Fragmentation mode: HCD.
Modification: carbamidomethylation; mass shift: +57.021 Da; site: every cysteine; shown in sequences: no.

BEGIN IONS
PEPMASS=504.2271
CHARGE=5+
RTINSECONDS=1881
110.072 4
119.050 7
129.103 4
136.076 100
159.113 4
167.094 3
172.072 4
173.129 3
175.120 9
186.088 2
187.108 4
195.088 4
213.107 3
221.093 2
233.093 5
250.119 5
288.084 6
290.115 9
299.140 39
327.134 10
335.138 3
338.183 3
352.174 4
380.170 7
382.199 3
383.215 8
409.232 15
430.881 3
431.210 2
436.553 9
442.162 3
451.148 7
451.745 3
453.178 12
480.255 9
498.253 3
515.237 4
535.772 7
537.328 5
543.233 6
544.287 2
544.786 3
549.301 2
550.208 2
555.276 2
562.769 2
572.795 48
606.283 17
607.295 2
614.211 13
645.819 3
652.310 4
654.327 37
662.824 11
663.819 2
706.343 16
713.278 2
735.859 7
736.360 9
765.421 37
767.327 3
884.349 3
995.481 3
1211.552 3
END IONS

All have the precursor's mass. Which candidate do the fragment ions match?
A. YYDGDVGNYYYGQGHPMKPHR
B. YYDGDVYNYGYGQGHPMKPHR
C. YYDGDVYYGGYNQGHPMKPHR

A; YYDGDVGNYYYGQGHPMKPHR.

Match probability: 99%
Peaks accounted for: 175.120: y(1), 409.232: y(3), 537.328: y(4), 765.421: y(6), 383.215: y(6)++, 451.745: y(7)++, 480.255: y(8)++, 544.287: y(9)++, 572.795: y(10)++, 382.199: y(10)+++, 654.327: y(11)++, 436.553: y(11)+++, 735.859: y(12)++, 327.134: b(2), 442.162: b(3), 614.211: b(5), 713.278: b(6), 884.349: b(8), 535.772: y(9)-NH3++, 645.819: y(11)-NH3++, 299.140: a(2), 167.094: GH-CO internal, 172.072: GN internal, 186.088: GQ internal, 195.088: GH internal, 221.093: YG internal, 288.084: DGD internal, 335.138: GNY internal, 380.170: GQGH internal, 451.148: YDGD internal, 110.072: immonium H, 136.076: immonium Y, 736.360: y(12)++ iso1